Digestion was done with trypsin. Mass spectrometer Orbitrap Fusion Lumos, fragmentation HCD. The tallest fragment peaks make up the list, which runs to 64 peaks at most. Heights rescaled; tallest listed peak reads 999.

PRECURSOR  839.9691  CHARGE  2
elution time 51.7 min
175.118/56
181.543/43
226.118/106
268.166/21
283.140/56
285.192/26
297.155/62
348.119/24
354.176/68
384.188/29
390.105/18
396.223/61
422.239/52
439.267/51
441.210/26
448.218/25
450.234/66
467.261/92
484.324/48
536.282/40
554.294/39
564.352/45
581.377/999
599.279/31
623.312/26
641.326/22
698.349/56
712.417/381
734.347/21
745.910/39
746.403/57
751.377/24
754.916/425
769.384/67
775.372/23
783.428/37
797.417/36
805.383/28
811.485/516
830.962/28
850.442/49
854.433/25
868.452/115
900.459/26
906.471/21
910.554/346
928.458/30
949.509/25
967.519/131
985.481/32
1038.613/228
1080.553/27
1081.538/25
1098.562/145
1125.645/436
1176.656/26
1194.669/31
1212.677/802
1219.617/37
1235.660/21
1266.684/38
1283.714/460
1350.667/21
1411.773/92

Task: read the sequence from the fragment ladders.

At charge 2+, a precursor m/z of 839.9691 gives a neutral mass of 1677.924 Da.

Beginning at water plus a proton (19.018), read the y ions from the C-terminus:
y1 175.118: +156.100 = R
y ion 484.324: +309.206 = a gap, not read here
y ion 581.377: +97.053 = P
y ion 712.417: +131.040 = M
y ion 811.485: +99.068 = V
y ion 910.554: +99.069 = V
y ion 1038.613: +128.059 = Q
y ion 1125.645: +87.032 = S
y ion 1212.677: +87.032 = S
y ion 1283.714: +71.037 = A
y ion 1411.773: +128.059 = Q
From the last y ion to the intact peptide (MH+): 267.16 = a gap, not read here

b ladder (N-terminus first), start = proton (1.007):
b ion 268.166: +267.159 = a gap, not read here
b ion 396.223: +128.057 = Q
b ion 467.261: +71.038 = A
b ion 554.294: +87.033 = S
b ion 641.326: +87.032 = S
b ion 769.384: +128.058 = Q
b ion 868.452: +99.068 = V
b ion 967.519: +99.067 = V
b ion 1098.562: +131.043 = M

From these steps alone: (267.159 Da)QASSQVVMP(309.206 Da)R.

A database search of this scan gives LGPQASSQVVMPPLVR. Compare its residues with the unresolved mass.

The gap of 267.159 is LGP, calculated 267.158.
The gap of 309.206 is PLV, calculated 309.205.
The whole peptide comes to 1677.924 Da, against 1677.924 measured.

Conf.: high, 99%
Assigned peaks: y1 at 175.118, int(PQ) at 226.118, b3 at 268.166, int(GPQ) at 283.140, int(PQA) at 297.155, int(GPQA) at 354.176, int(PQAS) at 384.188, b4 at 396.223, a5 at 439.267, b5-NH3 at 450.234, b5 at 467.261, y4 at 484.324, b6-H2O at 536.282, b6 at 554.294, y5-NH3 at 564.352, y5 at 581.377, int(PQASSQ) at 599.279, b7-H2O at 623.312, b7 at 641.326, y6 at 712.417, y14-H2O++ at 745.910, y14-NH3++ at 746.403, b8-H2O at 751.377, y14++ at 754.916, b8 at 769.384, y15++ at 783.428, y7 at 811.485, p-H2O++ at 830.962, b9-H2O at 850.442, b9 at 868.452, y8 at 910.554, b10-H2O at 949.509, b10 at 967.519, y9 at 1038.613, b11-H2O at 1080.553, b11-NH3 at 1081.538, b11 at 1098.562, y10 at 1125.645, y11-H2O at 1194.669, y11 at 1212.677, y12-NH3 at 1266.684, y12 at 1283.714, y13 at 1411.773